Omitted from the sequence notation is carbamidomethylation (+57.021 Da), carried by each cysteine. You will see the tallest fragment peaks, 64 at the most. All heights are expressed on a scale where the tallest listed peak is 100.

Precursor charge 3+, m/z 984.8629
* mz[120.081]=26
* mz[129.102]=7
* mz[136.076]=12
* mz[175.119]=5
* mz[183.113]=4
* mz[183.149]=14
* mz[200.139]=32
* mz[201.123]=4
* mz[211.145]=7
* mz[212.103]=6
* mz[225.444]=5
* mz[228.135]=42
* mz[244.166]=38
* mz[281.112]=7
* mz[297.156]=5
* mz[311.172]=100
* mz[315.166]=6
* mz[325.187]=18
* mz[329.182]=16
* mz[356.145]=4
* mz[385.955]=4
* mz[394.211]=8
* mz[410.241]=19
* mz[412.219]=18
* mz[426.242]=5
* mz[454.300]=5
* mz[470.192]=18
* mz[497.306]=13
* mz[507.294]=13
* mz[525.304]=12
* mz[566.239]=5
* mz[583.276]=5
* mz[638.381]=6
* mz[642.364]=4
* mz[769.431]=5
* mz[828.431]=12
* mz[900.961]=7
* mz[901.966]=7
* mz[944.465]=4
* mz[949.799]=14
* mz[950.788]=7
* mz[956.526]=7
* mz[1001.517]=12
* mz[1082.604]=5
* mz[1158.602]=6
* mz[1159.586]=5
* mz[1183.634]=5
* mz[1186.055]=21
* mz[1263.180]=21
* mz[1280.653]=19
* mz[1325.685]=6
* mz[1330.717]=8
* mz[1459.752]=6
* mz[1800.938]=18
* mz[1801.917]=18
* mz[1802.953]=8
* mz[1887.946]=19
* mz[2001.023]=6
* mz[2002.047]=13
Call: NLTVPINSIISPNYEEVIKGEGMPIPK - 0.99
Mass error: -0.3 ppm
Intensity explained: 67%
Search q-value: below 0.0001
From protein: J domain-containing protein (A0A3Q7HVN5)
Protein positions: 2070-2096
Peak labels: 311.172 b3-H2O; 228.135 b2; 244.166 y2; 200.139 a2; 1263.180 y23++; 410.241 b4-H2O; 1887.946 y17; 1800.938 y16; 325.187 PIN internal; 412.219 PINS internal; 329.182 b3; 183.149 PI-CO internal; 507.294 b5-H2O; 497.306 a5; 828.431 y8; 525.304 b5; 136.076 Y immonium; 211.145 PI internal; 900.961 y16++; 956.526 y9; 129.102 y1-H2O; 638.381 b6; 2001.023 y18; 315.166 INS internal; 212.103 PN internal; 1082.604 b20-H2O++; 297.156 INS-H2O internal; 454.300 y4; 944.465 y17++; 642.364 y6; 201.123 TV internal; 183.113 TV-H2O internal

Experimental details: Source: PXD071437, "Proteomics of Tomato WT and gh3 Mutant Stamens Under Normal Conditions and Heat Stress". The specimen is from Solanum lycopersicum. Recorded for this sample: strain: Micro-Tom; material: stamens from 10 mm floral buds. The protease here was trypsin. Recorded on Q Exactive.